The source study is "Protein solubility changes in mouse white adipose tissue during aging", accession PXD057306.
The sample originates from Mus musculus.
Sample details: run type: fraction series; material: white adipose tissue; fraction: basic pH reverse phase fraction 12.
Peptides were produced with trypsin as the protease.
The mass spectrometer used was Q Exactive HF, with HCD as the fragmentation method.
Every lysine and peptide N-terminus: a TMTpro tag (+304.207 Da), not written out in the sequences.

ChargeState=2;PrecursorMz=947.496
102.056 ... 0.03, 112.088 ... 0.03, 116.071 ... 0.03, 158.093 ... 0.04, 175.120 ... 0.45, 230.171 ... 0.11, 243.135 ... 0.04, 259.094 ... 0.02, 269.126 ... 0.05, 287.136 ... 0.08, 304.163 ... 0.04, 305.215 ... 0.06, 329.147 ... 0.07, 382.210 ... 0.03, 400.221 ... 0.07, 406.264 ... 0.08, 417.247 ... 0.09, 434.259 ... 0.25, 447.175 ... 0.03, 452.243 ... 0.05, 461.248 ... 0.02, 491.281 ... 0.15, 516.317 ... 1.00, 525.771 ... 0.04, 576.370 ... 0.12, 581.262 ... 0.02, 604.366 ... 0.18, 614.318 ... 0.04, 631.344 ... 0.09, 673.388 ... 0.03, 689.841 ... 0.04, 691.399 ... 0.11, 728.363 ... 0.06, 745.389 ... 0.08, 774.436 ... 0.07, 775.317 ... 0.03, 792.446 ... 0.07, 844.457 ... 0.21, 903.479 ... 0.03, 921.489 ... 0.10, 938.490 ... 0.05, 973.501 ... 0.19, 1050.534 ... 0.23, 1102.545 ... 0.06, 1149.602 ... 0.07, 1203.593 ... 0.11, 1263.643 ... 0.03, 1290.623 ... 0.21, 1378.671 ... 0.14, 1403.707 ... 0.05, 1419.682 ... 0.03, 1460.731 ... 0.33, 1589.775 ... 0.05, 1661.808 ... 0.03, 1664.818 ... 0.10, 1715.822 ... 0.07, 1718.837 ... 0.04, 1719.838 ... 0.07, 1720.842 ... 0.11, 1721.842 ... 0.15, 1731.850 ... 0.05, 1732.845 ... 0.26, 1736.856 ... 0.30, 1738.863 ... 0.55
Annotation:
mz,ion
175.120,y1+
304.163,y2+
417.247,y3+
516.317,y4+
631.344,y5+
745.389,y6+
844.457,y7+
973.501,y8+
1102.545,y9+
1203.593,y10+
1290.623,y11+
1403.707,y12+
1460.731,y13+
434.259,b1+
491.281,b2+
604.366,b3+
691.399,b4+
792.446,b5+
921.489,b6+
1050.534,b7+
1149.602,b8+
1263.643,b9+
1378.671,b10+
158.093,y1-NH3+
287.136,y2-NH3+
400.221,y3-NH3+
614.318,y5-NH3+
728.363,y6-NH3+
673.388,b4-H2O+
774.436,b5-H2O+
903.479,b6-H2O+
406.264,a1+
576.370,a3+
938.490,prec-H2O++
243.135,internal LE
259.094,internal EE
329.147,internal VND
447.175,internal STEE
102.056,imm. E
112.088,imm. R-NH3
305.215,cleaved tag
Match: EGLSTEEVNDVLER
Certainty: 99%
Other possibilities: none
Calculated monoisotopic mass: 1892.9652 Da | Backbone bonds with an ion: 13 of 13 | Source protein: Utrophin (Utrn, E9Q6R7) | Residues: 762-775 | Protein's organism: Mus musculus | Measured neutral mass: 1892.977 Da | Order not fixed by the main ion series: none